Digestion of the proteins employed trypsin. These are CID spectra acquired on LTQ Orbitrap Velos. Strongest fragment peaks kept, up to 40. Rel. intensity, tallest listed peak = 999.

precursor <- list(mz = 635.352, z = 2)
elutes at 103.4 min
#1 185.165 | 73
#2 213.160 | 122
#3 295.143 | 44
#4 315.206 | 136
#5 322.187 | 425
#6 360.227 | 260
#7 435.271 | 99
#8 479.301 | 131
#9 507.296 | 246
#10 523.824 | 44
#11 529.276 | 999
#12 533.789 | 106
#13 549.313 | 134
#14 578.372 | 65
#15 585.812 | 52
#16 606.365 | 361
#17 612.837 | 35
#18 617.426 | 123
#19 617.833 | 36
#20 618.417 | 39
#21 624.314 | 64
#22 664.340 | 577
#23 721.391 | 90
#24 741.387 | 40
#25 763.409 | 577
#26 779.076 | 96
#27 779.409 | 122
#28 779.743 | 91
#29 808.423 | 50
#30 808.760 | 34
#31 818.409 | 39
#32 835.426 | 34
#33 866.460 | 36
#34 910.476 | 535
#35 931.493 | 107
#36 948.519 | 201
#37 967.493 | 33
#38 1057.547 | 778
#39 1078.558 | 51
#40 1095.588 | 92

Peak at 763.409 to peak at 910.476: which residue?
A residue mass of 147.068, that of phenylalanine (F), matches the observed gap of 147.067.

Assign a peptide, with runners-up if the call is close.
VLFFVDNIFR
How sure: very strong

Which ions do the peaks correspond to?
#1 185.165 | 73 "a(2)"
#2 213.160 | 122 "b(2)"
#3 295.143 | 44 "internal-FF"
#4 315.206 | 136 "unknown"
#5 322.187 | 425 "y(2)"
#6 360.227 | 260 "b(3)"
#7 435.271 | 99 "y(3)"
#8 479.301 | 131 "a(4)"
#9 507.296 | 246 "b(4)"
#10 523.824 | 44 "unknown"
#11 529.276 | 999 "y(8) 2+"
#12 533.789 | 106 "unknown"
#13 549.313 | 134 "y(4)"
#14 578.372 | 65 "a(5)"
#15 585.812 | 52 "y(9) 2+"
#16 606.365 | 361 "b(5)"
#17 612.837 | 35 "unknown"
#18 617.426 | 123 "unknown"
#19 617.833 | 36 "unknown"
#20 618.417 | 39 "unknown"
#21 624.314 | 64 "unknown"
#22 664.340 | 577 "y(5)"
#23 721.391 | 90 "b(6)"
#24 741.387 | 40 "unknown"
#25 763.409 | 577 "y(6)"
#26 779.076 | 96 "unknown"
#27 779.409 | 122 "unknown"
#28 779.743 | 91 "unknown"
#29 808.423 | 50 "unknown"
#30 808.760 | 34 "unknown"
#31 818.409 | 39 "b(7)-NH3"
#32 835.426 | 34 "b(7)"
#33 866.460 | 36 "unknown"
#34 910.476 | 535 "y(7)"
#35 931.493 | 107 "b(8)-NH3"
#36 948.519 | 201 "b(8)"
#37 967.493 | 33 "unknown"
#38 1057.547 | 778 "y(8)"
#39 1078.558 | 51 "b(9)-NH3"
#40 1095.588 | 92 "b(9)"

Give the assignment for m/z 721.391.
The signal at m/z 721.391 is annotated b(6): the first 6 residues (VLFFVD), charge 1+.